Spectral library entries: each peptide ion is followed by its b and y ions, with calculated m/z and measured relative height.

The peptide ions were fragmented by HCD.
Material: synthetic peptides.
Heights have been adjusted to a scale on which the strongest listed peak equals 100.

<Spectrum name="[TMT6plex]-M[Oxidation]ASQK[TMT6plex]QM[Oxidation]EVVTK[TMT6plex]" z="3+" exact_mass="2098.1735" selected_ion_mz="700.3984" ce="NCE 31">
<mz>376.2757 377.2056 448.2427 477.3234 510.7993 574.8286 576.3918 663.3333 675.4603 712.8676 718.9310 762.4017 782.9603 804.5028 811.9360 826.4763 861.9949 951.5382</mz>
<intensity>62 45 14 100 41 55 100 17 97 83 24 66 21 45 31 38 86 24</intensity>
<label>"y1" "b1" "b2" "y2" "b5++" "b6++" "y3" "b4" "y4" "b8++" "y8++" "b9++" "y9++" "y5" "b10++" "y10++" "y11++" "y6"</label>
</Spectrum>

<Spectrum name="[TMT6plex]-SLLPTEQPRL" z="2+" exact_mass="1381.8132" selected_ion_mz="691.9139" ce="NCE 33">
<mz>288.2030 317.2022 385.2558 430.2863 513.3143 543.3704 626.3666 640.4232 642.3569 741.4708 743.4046 840.4574 870.5134 953.5414 998.5720 1066.6255</mz>
<intensity>2 30 14 54 34 100 25 2 2 9 3 81 30 22 30 15</intensity>
<label>"y2" "b1" "y3" "b2" "y4" "b3" "b9++" "b4" "y5" "b5" "y6" "y7" "b6" "y8" "b7" "y9"</label>
</Spectrum>

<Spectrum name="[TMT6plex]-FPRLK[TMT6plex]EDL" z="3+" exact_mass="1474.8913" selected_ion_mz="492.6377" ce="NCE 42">
<mz>132.1019 247.1288 315.6999 377.2386 474.2914 550.3373 733.4293 743.4766 846.5134</mz>
<intensity>14 8 14 100 2 24 15 10 10</intensity>
<label>"y1" "y2" "b3++" "b1" "b2" "y7++" "y4" "b4" "y5"</label>
</Spectrum>

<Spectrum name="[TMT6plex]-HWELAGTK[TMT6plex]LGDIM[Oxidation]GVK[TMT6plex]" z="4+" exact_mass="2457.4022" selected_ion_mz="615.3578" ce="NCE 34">
<mz>238.1757 277.1579 340.2041 341.6791 367.2291 376.2757 396.7462 398.2212 433.7397 461.2713 462.2505 475.3441 498.9659 512.7743 517.9731 532.3656 539.3124 553.3084 556.3154 594.0101 643.0219 679.4010 682.3510 691.4033 717.9413 747.9453 776.4560 792.4851 795.4351 796.9760 832.4945 833.9695 866.4722 889.0365 890.5115 923.4937 964.0292 964.5335 992.5400 1077.6176</mz>
<intensity>1 11 14 78 32 92 5 71 28 13 11 18 3 2 2 100 1 12 20 5 1 20 33 16 4 7 5 3 8 16 10 59 5 3 12 2 2 3 2 1</intensity>
<label>"y2++" "b2++" "y4++" "b3++" "b1" "y1" "y5++" "b4++" "b5++" "b8+++" "b6++" "y2" "b9+++" "b7++" "b10+++" "y3" "y8++" "b2" "b11+++" "b12+++" "b13+++" "y4" "b3" "b8++" "y9++" "b9++" "b10++" "y5" "b4" "y11++" "y12++" "b11++" "b5" "y13++" "b12++" "b6" "b13++" "y7" "b14++" "y8"</label>
</Spectrum>

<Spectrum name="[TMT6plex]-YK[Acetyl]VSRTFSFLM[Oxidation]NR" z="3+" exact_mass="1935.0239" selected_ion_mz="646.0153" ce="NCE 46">
<mz>175.1190 282.1732 289.1619 375.2234 393.2336 453.2740 503.7978 563.3391 577.3320 620.8480 662.4075 694.3822 749.4395 750.9243 824.4420</mz>
<intensity>66 7 27 3 36 13 7 100 10 34 36 20 18 6 6</intensity>
<label>"y1" "b2++" "y2" "b4++" "b1" "b5++" "b6++" "b2" "b7++" "b8++" "b3" "b9++" "b4" "b10++" "b11++"</label>
</Spectrum>

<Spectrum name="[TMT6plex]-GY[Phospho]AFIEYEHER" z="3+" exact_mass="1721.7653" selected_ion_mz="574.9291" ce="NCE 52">
<mz>175.1190 287.1917 304.1616 441.2205 530.2213 570.2631 601.2584 733.3264 748.3268 861.4109 862.3690</mz>
<intensity>55 52 17 22 100 9 61 8 18 2 4</intensity>
<label>"y1" "b1" "y2" "y3" "b2" "y4" "b3" "y5" "b4" "b5" "y6"</label>
</Spectrum>

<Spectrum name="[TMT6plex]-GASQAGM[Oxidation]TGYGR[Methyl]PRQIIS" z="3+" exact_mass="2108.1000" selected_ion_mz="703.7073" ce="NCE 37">
<mz>106.0499 219.1339 287.1917 357.2189 358.2288 442.2773 445.2608 470.7880 552.3196 573.3194 580.8304 631.3542 644.3565 698.8456 701.3780 713.4304 848.4134 945.9940 1006.4825</mz>
<intensity>4 12 9 2 17 4 16 4 4 55 100 29 44 7 79 59 8 65 3</intensity>
<label>"y1" "y2" "b1" "y6++" "b2" "y7++" "b3" "y8++" "y9++" "b4" "y10++" "y11++" "b5" "b12++" "b6" "y6" "b7" "b16++" "b9"</label>
</Spectrum>

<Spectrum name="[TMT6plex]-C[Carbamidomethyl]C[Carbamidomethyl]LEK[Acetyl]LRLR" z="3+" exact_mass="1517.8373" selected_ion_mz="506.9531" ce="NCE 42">
<mz>175.1190 279.1977 288.2030 364.2505 390.2009 428.7718 444.3041 485.3138 550.2315 557.3882 565.3292 616.3281 663.3156 672.8701 727.4937 792.3582 856.5363 962.4637</mz>
<intensity>100 3 38 38 59 4 4 5 92 4 18 16 28 9 7 32 5 6</intensity>
<label>"y1" "y4++" "y2" "y5++" "b1" "y6++" "y3" "y7++" "b2" "y4" "y8++" "b7++" "b3" "b8++" "y5" "b4" "y6" "b5"</label>
</Spectrum>

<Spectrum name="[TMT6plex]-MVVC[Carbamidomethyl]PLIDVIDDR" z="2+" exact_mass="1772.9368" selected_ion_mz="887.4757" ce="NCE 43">
<mz>175.1190 290.1459 361.2107 405.1729 460.2791 518.2569 559.3475 617.3253 719.3782 732.3522 816.4309 845.4363 929.5150 958.5204 1042.5991 1055.5731 1157.6260 1215.6038 1314.6722 1413.7406</mz>
<intensity>71 100 84 7 67 4 36 44 31 4 1 2 7 1 1 9 6 4 4 2</intensity>
<label>"y1" "y2" "b1" "y3" "b2" "y4" "b3" "y5" "b4" "y6" "b5" "y7" "b6" "y8" "b7" "y9" "b8" "y10" "y11" "y12"</label>
</Spectrum>